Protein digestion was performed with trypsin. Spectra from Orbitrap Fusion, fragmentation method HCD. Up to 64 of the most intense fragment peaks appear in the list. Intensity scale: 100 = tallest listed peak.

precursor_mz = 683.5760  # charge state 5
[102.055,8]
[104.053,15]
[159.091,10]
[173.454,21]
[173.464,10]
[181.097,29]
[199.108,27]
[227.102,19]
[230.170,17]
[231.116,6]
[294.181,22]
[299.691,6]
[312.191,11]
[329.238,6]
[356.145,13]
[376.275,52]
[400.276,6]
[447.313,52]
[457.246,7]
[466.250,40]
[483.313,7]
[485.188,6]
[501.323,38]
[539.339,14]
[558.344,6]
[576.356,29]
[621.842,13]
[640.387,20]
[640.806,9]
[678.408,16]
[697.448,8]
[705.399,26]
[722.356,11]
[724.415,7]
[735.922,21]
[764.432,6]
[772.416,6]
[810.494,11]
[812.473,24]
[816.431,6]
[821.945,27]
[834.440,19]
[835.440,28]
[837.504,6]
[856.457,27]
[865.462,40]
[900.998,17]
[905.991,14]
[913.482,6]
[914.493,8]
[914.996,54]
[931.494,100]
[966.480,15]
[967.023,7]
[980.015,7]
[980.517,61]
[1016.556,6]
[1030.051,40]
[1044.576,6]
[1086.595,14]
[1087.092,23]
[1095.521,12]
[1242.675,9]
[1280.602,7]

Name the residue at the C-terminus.
Lysine (K).

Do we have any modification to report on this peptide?
Yes, this peptide has a TMT 6/10/11-plex tag on the N-terminus, a TMT 6/10/11-plex tag on K8 and a TMT 6/10/11-plex tag on K25.

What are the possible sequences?
(tmt)-VATPVDWK(tmt)DGDSVMVLPTIPEEEAK(tmt) 0.99

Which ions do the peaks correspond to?
m/z 376.275: y1
m/z 447.313: y2
m/z 576.356: y3
m/z 705.399: y4
m/z 834.440: y5
m/z 931.494: y6
m/z 466.250: y6 2+
m/z 1044.576: y7
m/z 1242.675: y9
m/z 621.842: y9 2+
m/z 329.238: b1
m/z 400.276: b2
m/z 501.323: b3
m/z 697.448: b5
m/z 812.473: b6
m/z 678.408: b8 2+
m/z 735.922: b9 2+
m/z 764.432: b10 2+
m/z 821.945: b11 2+
m/z 865.462: b12 2+
m/z 914.996: b13 2+
m/z 980.517: b14 2+
m/z 1030.051: b15 2+
m/z 1086.595: b16 2+
m/z 558.344: y3-H2O
m/z 816.431: y5-H2O
m/z 913.482: y6-H2O
m/z 457.246: y6-H2O 2+
m/z 483.313: b3-H2O
m/z 856.457: b12-H2O 2+
m/z 905.991: b13-H2O 2+
m/z 181.097: int TP-H2O
m/z 199.108: int TP
m/z 227.102: int PE
m/z 231.116: int VM
m/z 294.181: int LPT-H2O
m/z 312.191: int LPT
m/z 356.145: int PEE
m/z 485.188: int PEEE
m/z 102.055: imm E
m/z 104.053: imm M
m/z 159.091: imm W
m/z 230.170: intact tag
m/z 1087.092: b16 2+ M+1

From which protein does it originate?
Peroxiredoxin-6 (PRDX6, P30041), residues 175 to 199.

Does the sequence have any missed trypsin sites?
1, on the C-terminal side of K8.

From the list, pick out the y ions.
y1, y2, y3, y4, y5, y6, y7 and y9.